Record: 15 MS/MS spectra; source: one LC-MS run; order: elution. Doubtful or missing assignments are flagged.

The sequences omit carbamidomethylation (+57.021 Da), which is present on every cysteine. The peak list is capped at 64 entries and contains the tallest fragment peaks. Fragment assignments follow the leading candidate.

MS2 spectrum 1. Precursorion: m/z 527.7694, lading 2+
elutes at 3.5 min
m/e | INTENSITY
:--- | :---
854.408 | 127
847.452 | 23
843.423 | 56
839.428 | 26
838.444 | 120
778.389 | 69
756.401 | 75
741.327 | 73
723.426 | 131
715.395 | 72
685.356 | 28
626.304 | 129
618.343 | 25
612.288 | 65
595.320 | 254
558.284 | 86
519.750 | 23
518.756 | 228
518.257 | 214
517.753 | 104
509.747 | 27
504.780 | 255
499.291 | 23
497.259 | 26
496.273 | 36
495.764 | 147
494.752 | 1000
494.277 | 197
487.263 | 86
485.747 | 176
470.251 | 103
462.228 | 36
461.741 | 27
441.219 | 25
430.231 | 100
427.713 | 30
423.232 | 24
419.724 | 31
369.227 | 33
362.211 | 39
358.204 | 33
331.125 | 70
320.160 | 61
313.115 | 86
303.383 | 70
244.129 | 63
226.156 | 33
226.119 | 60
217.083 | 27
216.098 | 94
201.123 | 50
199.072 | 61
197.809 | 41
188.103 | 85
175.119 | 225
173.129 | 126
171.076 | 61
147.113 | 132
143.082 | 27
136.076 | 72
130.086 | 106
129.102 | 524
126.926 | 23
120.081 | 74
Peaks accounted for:
immonium F: 120.081
y1+: 175.119
a2+: 188.103
b2-NH3+: 199.072
b2+: 216.098
b3-H2O+: 313.115
internal TAF: 320.160
b3+: 331.125
y6++: 362.211
y7++: 419.724
y3+: 423.232
y8-NH3++: 461.741
y8++: 470.251
y4+: 494.277
precursor-NH3++: 518.756
y5+: 595.320
y7+: 838.444
Call: NTDKTAFTR at M+1 (0.90)
Stretches of unproven order: F7-T8

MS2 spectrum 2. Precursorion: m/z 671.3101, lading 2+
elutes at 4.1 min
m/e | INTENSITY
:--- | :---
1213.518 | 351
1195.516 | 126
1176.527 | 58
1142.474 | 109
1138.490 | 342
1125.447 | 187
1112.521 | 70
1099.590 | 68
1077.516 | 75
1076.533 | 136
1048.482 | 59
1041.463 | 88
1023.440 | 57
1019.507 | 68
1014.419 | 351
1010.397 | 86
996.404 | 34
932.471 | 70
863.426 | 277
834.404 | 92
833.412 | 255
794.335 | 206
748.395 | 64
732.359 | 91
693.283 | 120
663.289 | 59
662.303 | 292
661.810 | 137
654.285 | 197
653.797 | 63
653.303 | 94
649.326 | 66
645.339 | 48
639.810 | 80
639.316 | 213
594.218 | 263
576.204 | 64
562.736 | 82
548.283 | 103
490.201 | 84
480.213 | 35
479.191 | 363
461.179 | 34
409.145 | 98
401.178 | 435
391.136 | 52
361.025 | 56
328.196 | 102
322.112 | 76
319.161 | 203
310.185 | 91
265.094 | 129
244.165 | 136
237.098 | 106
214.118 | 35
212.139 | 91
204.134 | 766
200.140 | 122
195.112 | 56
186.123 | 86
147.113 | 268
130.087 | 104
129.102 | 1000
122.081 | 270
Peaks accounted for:
y1-H2O+: 129.102
y1-NH3+: 130.087
y1+: 147.113
b2+: 200.140
b3-H2O+: 310.185
b3+: 328.196
y9-H2O++: 562.736
precursor-CH4SO++: 639.316
precursor-H2O++: 662.303
y6-CH4SO+: 693.283
y8-H2O+: 996.404
y8+: 1014.419
b9+: 1048.482
y9-NH3+: 1125.447
y9+: 1142.474
b10+: 1195.516
y10+: 1213.518
Call: KAQKENM[Oxidation]SDM[Oxidation]K (0.65)

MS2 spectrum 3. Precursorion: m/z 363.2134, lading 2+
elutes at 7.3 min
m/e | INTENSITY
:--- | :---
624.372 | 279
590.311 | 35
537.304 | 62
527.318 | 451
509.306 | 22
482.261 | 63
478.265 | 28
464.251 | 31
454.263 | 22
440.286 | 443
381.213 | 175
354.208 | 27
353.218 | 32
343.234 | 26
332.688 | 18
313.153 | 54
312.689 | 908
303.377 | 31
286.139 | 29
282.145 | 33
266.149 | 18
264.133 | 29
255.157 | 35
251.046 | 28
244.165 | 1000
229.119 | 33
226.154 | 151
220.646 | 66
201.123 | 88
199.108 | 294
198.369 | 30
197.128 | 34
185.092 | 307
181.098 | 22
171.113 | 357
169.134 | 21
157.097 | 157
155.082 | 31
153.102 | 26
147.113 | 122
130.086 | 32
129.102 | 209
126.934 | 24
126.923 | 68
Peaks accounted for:
y1-H2O+: 129.102
y1-NH3+: 130.086
y1+: 147.113
internal PS-CO: 157.097
internal PV-CO: 169.134
a2+: 171.113
b2-H2O+: 181.098
internal PS: 185.092
internal PV: 197.128
b2+: 199.108
y4++: 220.646
y2-H2O+: 226.154
y2+: 244.165
y5-H2O++: 255.157
internal PSP-H2O: 264.133
internal PSP: 282.145
b3+: 286.139
y6++: 312.689
y3+: 343.234
precursor-H2O++: 354.208
internal PSPV: 381.213
y4+: 440.286
a5+: 454.263
b5-H2O+: 464.251
internal PSPVP: 478.265
b5+: 482.261
y5-H2O+: 509.306
y5+: 527.318
y6+: 624.372
Call: TPSPVPK (0.95)
Error: +0.4 ppm; Stretches of unproven order: none

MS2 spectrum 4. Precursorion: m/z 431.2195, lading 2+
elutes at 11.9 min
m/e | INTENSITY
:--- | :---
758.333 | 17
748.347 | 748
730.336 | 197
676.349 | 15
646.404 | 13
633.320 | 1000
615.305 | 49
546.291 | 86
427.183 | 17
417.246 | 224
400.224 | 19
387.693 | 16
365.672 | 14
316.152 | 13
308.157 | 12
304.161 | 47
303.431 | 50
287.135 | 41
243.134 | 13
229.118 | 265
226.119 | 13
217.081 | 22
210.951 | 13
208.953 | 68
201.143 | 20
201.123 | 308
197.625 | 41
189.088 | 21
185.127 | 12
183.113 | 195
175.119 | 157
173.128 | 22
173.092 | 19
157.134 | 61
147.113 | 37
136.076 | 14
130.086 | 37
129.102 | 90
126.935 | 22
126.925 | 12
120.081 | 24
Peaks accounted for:
y1+: 175.119
internal SE-CO: 189.088
a2+: 201.123
internal SE: 217.081
b2+: 229.118
internal EL: 243.134
y2-NH3+: 287.135
y2+: 304.161
y5-H2O++: 308.157
b3+: 316.152
y6-H2O++: 365.672
y3+: 417.246
b4-H2O+: 427.183
y4+: 546.291
y5-H2O+: 615.305
y5+: 633.320
y6-H2O+: 730.336
y6+: 748.347
Call: LDSELER (0.95)
Error: +0.6 ppm; Stretches of unproven order: none

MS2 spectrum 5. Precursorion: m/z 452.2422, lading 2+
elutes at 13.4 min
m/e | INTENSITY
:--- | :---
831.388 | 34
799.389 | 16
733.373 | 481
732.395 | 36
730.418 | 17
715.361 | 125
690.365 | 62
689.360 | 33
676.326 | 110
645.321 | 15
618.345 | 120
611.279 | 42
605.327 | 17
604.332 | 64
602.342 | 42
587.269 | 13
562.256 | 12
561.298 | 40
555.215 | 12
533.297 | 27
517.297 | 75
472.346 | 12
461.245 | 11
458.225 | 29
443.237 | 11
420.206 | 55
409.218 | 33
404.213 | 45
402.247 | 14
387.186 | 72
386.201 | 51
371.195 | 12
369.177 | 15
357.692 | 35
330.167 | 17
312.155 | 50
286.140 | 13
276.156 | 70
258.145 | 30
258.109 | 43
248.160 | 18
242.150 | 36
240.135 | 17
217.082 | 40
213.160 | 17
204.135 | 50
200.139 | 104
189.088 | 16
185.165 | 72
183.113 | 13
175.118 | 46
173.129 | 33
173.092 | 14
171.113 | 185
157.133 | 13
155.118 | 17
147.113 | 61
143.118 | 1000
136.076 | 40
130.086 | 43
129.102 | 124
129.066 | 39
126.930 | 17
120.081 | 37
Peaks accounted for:
y1-H2O+: 129.102
y1-NH3+: 130.086
a2+: 143.118
y1+: 147.113
b2+: 171.113
internal DT-CO: 189.088
internal DT: 217.082
internal LQ: 242.150
internal QE: 258.109
a3+: 258.145
y2+: 276.156
b3+: 286.140
internal IDT-H2O: 312.155
internal IDT: 330.167
b4-H2O+: 369.177
internal LQE: 371.195
y3-H2O+: 386.201
b4+: 387.186
y3+: 404.213
precursor-H2O++: 443.237
internal DTLQ: 458.225
y4+: 517.297
y5+: 618.345
y6-H2O+: 715.361
y6+: 733.373
Call: GIDTLQEK (0.95)
Error: -1.2 ppm; Stretches of unproven order: G1-I2

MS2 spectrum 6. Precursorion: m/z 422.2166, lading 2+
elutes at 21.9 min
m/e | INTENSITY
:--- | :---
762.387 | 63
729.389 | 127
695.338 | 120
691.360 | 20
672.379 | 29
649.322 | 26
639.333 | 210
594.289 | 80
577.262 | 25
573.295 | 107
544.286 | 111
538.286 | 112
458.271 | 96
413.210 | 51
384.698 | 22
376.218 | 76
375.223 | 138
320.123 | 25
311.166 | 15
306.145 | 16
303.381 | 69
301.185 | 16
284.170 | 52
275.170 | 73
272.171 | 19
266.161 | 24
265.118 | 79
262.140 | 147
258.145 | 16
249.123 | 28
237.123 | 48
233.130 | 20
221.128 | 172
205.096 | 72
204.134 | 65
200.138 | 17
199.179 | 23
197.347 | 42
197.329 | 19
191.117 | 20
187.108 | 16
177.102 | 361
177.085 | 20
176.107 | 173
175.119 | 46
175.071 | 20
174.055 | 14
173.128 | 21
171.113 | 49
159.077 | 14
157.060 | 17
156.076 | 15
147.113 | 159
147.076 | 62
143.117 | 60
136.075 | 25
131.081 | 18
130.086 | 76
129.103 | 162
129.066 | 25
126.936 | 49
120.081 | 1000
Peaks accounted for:
immonium F: 120.081
y1-H2O+: 129.103
y1-NH3+: 130.086
immonium Y: 136.075
y1+: 147.113
a2+: 177.102
b2+: 205.096
internal FT-CO: 221.128
internal TY-CO: 237.123
internal FT: 249.123
y2+: 262.140
internal TY: 265.118
b3+: 306.145
y5-H2O++: 311.166
y3+: 375.223
y6-H2O++: 384.698
precursor-H2O++: 413.210
y4+: 538.286
y5+: 639.333
Call: GFTYIDK (0.80)

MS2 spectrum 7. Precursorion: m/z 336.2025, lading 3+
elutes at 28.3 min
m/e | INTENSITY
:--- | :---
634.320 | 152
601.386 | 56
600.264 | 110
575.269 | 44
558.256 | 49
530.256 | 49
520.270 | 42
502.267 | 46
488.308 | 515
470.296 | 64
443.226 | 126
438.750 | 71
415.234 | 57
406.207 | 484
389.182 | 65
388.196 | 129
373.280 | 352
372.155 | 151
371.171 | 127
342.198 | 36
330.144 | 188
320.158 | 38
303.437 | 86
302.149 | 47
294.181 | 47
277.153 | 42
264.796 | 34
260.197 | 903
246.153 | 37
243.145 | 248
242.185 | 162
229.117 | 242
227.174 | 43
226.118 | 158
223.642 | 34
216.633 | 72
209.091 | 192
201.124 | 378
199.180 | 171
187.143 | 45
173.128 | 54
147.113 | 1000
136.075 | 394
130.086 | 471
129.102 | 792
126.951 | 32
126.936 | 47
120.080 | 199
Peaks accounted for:
y1-H2O+: 129.102
y1-NH3+: 130.086
immonium Y: 136.075
y1+: 147.113
y3++: 187.143
internal IL-CO: 199.180
internal LD-CO: 201.124
b2-NH3+: 226.118
internal IL: 227.174
internal LD: 229.117
y2-H2O+: 242.185
b2+: 243.145
y2+: 260.197
internal YL: 277.153
y3+: 373.280
b3-H2O+: 388.196
b3-NH3+: 389.182
b3+: 406.207
y4-H2O+: 470.296
y4+: 488.308
b4-NH3+: 502.267
y5+: 601.386
b5+: 634.320
Call: NKYLDILK (0.95)
Error: -0.2 ppm; Stretches of unproven order: N1-K2

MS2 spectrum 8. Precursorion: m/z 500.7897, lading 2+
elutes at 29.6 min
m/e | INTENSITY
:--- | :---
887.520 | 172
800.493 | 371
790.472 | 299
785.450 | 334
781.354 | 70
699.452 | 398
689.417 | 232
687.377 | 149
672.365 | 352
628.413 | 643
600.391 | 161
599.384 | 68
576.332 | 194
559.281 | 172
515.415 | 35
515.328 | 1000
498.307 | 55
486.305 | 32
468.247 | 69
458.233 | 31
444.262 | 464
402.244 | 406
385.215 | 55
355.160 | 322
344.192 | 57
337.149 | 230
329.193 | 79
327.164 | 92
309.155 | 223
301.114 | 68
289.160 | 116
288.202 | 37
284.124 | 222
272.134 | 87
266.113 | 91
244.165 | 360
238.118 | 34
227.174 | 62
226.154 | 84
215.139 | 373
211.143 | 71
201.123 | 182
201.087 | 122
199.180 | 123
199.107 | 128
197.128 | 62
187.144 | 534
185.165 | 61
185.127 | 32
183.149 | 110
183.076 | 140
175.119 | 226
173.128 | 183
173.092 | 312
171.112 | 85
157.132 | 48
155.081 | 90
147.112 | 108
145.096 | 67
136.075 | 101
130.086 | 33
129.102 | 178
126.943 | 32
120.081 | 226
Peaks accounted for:
a2+: 173.092
y1+: 175.119
b2-H2O+: 183.076
b2+: 201.087
y2-NH3+: 272.134
b3-H2O+: 284.124
y2+: 289.160
b4-H2O+: 355.160
y3-NH3+: 385.215
y3+: 402.244
b5-H2O+: 468.247
y4-NH3+: 498.307
y4+: 515.328
y5+: 628.413
y6+: 699.452
y7+: 800.493
Call: AETALLLNR (0.90)
Error: -6.4 ppm; Stretches of unproven order: A1-E2

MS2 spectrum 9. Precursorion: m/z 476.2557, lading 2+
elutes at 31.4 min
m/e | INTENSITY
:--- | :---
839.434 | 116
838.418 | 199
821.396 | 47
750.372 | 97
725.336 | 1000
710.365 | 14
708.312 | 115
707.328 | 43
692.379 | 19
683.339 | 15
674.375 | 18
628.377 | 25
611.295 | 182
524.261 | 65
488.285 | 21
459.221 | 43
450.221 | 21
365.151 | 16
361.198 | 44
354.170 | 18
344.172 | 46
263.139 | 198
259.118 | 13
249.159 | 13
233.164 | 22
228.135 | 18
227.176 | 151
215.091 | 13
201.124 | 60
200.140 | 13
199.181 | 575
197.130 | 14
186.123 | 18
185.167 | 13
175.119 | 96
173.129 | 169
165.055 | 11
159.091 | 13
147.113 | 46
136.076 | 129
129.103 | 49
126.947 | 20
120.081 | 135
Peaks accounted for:
immonium Y: 136.076
immonium W: 159.091
y1+: 175.119
a2+: 199.181
internal LN-CO: 200.140
b2+: 227.176
internal LN: 228.135
y2-NH3+: 344.172
y5-H2O++: 354.170
y2+: 361.198
y3+: 524.261
y4+: 611.295
y5-H2O+: 707.328
y5-NH3+: 708.312
y5+: 725.336
y6-NH3+: 821.396
y6+: 838.418
Call: LLNSYWR (0.98)
Error: -0.6 ppm; Stretches of unproven order: none

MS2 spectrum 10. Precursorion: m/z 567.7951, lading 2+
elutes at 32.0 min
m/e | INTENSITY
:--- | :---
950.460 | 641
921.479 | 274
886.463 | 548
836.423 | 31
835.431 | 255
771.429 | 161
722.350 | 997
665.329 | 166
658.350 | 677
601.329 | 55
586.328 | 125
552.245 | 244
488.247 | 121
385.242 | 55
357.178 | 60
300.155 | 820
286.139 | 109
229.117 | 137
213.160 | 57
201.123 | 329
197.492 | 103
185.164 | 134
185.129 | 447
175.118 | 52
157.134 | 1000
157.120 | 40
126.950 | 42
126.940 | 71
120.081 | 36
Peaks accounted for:
a2+: 157.134
y1+: 175.118
b2+: 185.129
internal ID-CO: 201.123
internal ID: 229.117
internal DIG: 286.139
b3+: 300.155
internal IGIT: 385.242
y4-CH4SO+: 488.247
y4+: 552.245
y5-CH4SO+: 601.329
y6-CH4SO+: 658.350
y5+: 665.329
y6+: 722.350
y7+: 835.431
y8-CH4SO+: 886.463
y8+: 950.460
Call: AIDIGITM[Oxidation]ER (0.99)
Error: +0.5 ppm; Stretches of unproven order: A1-I2, T7-E9

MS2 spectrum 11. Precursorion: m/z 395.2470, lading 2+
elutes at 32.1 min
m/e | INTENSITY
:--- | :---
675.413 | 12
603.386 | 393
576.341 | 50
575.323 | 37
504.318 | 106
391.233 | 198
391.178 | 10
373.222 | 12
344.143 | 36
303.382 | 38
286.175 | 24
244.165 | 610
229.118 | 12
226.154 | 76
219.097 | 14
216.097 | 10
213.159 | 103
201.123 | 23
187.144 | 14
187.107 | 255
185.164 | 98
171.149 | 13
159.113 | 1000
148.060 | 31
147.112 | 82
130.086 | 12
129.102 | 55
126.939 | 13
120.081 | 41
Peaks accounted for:
immonium F: 120.081
y1-H2O+: 129.102
y1-NH3+: 130.086
y1+: 147.112
a2+: 159.113
internal VI-CO: 185.164
b2+: 187.107
internal VI: 213.159
y2-H2O+: 226.154
y2+: 244.165
b3+: 286.175
y3-H2O+: 373.222
y3+: 391.233
y4+: 504.318
y5+: 603.386
Call: SVVIFPK (0.40); SVVLFPK (0.40)

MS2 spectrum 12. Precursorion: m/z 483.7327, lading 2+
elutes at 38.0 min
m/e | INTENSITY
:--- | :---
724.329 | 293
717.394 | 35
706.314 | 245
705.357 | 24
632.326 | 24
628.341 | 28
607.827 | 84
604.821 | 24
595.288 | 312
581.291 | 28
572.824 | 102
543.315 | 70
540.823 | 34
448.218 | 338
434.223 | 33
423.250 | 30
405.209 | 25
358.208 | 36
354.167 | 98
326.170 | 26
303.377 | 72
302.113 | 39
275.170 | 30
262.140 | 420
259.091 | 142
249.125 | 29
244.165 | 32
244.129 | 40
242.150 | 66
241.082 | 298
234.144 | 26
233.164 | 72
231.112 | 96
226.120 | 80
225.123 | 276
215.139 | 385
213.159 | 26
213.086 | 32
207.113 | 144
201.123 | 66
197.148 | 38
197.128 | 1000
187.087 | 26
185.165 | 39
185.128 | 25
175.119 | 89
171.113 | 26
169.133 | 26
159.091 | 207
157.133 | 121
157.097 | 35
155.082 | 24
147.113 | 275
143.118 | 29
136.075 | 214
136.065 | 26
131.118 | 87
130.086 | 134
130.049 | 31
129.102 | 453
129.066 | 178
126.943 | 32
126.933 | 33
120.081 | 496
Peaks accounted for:
immonium F: 120.081
y1-H2O+: 129.102
y1-NH3+: 130.086
y1+: 147.113
immonium W: 159.091
a2+: 215.139
b2-H2O+: 225.123
y2-H2O+: 244.129
y2+: 262.140
internal WD: 302.113
b3-H2O+: 354.167
y3+: 448.218
y4+: 595.288
y5-H2O+: 706.314
y5+: 724.329
Call: EIEFWDK (0.95)
Error: +1.4 ppm; Stretches of unproven order: E1-I2

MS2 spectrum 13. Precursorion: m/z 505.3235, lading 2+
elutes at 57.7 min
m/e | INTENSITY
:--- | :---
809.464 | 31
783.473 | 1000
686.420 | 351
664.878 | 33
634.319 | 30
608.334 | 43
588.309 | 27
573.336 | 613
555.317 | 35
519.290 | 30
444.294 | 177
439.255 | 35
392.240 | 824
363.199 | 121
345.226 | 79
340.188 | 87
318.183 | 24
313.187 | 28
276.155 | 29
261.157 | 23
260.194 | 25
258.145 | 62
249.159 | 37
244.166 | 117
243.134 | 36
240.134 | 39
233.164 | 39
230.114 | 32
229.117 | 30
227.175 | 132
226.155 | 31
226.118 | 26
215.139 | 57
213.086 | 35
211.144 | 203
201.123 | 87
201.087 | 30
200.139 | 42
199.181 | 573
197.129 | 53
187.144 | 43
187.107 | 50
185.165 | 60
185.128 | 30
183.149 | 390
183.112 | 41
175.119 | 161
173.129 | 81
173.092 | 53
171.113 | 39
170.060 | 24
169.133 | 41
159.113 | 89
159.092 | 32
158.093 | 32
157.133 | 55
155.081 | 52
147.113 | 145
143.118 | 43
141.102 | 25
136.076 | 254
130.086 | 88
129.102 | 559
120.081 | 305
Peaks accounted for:
internal GI-CO: 143.118
y1-NH3+: 158.093
internal GI: 171.113
y1+: 175.119
internal IP-CO: 183.149
a2+: 199.181
internal EV-CO: 201.123
internal IP: 211.144
internal LE-CO: 215.139
b2+: 227.175
internal EV: 229.117
internal LE: 243.134
internal PLE: 340.188
y3+: 345.226
y7++: 392.240
internal PLEV: 439.255
y4+: 444.294
y5+: 573.336
y6+: 686.420
y7+: 783.473
Call: LIPLEVGIR (0.95)
Error: -0.7 ppm; Stretches of unproven order: G7-I8

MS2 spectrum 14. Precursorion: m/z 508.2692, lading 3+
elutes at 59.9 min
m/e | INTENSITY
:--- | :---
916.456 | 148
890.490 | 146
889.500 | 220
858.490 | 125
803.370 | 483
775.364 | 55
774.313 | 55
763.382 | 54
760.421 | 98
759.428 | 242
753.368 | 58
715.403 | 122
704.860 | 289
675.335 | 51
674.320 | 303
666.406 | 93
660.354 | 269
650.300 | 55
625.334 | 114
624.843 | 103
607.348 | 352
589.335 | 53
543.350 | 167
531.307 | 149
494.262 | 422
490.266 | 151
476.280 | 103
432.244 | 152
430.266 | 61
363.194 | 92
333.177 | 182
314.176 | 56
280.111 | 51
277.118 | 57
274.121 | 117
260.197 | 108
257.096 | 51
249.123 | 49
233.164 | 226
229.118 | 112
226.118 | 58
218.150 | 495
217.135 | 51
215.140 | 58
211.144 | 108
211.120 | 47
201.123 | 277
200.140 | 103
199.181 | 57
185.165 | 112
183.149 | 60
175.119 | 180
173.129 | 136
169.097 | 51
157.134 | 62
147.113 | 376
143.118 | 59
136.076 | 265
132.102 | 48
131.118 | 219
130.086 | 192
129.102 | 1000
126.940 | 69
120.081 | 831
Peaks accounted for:
immonium F: 120.081
y1-H2O+: 129.102
y1-NH3+: 130.086
y1+: 147.113
b2-NH3+: 211.120
y2+: 260.197
y4-CH4SO+: 430.266
y4+: 494.262
y5-CH4SO+: 543.350
y5-H2O+: 589.335
y5+: 607.348
b6+: 674.320
b7+: 803.370
b8+: 916.456
Call: ARPFSDELLSM[Oxidation]IK (0.95)
Error: -0.2 ppm; Stretches of unproven order: A1-D6, S10-M11
Looks chimeric with: ICFDKVVEVVDAK (3+), giving y2+ 218.150, b2+ 274.121, y3+ 333.177, y4+ 432.244, y6+ 660.354, y7+ 759.428, b6+ 763.382, y8+ 858.490

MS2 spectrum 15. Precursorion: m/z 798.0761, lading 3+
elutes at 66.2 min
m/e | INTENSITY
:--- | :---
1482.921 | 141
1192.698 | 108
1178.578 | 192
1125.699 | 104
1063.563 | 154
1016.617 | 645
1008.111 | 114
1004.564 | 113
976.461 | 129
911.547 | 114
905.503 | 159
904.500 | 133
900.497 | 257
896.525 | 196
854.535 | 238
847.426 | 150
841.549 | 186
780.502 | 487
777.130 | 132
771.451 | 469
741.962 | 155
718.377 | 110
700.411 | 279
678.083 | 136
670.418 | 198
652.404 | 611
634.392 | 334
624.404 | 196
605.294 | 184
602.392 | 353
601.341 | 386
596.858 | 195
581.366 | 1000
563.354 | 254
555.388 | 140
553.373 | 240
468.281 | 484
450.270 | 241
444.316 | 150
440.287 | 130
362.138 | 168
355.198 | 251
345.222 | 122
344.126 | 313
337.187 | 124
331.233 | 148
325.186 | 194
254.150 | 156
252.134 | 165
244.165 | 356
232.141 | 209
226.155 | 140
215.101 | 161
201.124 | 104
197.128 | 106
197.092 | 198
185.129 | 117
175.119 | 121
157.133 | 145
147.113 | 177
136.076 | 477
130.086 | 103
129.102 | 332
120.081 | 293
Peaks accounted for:
immonium Y: 136.076
a2+: 157.133
y1+: 175.119
b2+: 185.129
y2+: 232.141
y3+: 345.222
y6+: 601.341
y7+: 700.411
y8+: 771.451
y9+: 900.497
y10+: 1063.563
y11+: 1178.578
Call: AIGSVDSKGVASAADYEAVNAALGR (0.90)
Error: +1.4 ppm; Stretches of unproven order: A1-I2, G3-A14, N20-A22

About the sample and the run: Digestion protease: trypsin. Precursor fragmentation: HCD.